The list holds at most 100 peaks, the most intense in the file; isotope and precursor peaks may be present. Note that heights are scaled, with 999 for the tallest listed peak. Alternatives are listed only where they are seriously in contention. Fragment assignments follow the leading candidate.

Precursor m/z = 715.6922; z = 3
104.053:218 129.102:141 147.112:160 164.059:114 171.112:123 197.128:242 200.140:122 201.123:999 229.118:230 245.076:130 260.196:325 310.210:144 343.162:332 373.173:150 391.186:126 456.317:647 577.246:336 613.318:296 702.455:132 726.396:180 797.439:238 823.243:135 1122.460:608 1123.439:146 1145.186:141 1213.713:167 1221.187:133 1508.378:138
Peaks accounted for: 147.112 y1 +K, 391.186 y3 +ED, 577.246 y5 +GE, 1122.460 y10, 613.318 b5, 726.396 b6 +I, 797.439 b7 +A, 129.102 y1-H2O, 373.173 y3-H2O, 104.053 M immonium
Call: E(+14.02)LQDIIAILGMDELGEEDK
Estimated confidence: outside chance
Other possibilities: ELQD(+14.02)IIAILGMDELGEEDK (outside chance)
The site of the modification is ambiguous.

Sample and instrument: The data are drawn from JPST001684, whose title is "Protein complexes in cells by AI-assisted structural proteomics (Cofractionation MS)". Derived from Bacillus subtilis subsp. subtilis str. 168. Recorded for this sample: strain: 168. Proteolysis was carried out with trypsin. The instrument used was Q Exactive.